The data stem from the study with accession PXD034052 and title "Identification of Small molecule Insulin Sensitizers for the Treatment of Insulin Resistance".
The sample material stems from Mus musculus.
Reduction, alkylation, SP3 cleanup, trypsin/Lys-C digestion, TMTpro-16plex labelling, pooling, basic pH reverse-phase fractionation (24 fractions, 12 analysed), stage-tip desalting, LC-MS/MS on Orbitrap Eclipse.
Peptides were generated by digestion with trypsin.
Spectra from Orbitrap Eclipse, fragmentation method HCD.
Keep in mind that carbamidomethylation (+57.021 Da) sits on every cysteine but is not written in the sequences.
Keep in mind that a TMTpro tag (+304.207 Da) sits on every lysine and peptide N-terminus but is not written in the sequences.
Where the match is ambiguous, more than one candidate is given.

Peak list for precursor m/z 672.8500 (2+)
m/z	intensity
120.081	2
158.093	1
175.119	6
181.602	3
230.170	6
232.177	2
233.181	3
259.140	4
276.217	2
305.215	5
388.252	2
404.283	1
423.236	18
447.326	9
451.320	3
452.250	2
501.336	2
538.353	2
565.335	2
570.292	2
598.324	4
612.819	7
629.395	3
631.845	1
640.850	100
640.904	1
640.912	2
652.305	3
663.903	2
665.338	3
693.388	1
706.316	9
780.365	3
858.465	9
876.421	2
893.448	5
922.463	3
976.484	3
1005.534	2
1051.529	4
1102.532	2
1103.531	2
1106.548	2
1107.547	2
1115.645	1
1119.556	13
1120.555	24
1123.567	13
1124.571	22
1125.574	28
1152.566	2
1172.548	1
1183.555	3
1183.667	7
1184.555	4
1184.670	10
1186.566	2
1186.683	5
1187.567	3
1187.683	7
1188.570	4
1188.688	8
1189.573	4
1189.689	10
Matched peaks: 175.119 -> y1; 423.236 -> y3; 652.305 -> y6; 780.365 -> y7; 893.448 -> y8; 452.250 -> b1; 565.335 -> b2; 693.388 -> b3; 922.463 -> b6; 158.093 -> y1-NH3; 259.140 -> y2-NH3; 876.421 -> y8-NH3; 501.336 -> b2-CH4SO; 629.395 -> b3-CH4SO; 858.465 -> b6-CH4SO; 1005.534 -> b7-CH4SO; 1051.529 -> b7-H2O; 1152.566 -> b8-H2O; 640.850 -> precursor-CH4SO^2+; 120.081 -> imm F; 305.215 -> cleaved tag
Putative IDs: {"M(ox)IQGGDFTR": "favoured, 75%"}
Neutral mass: 1343.685 Da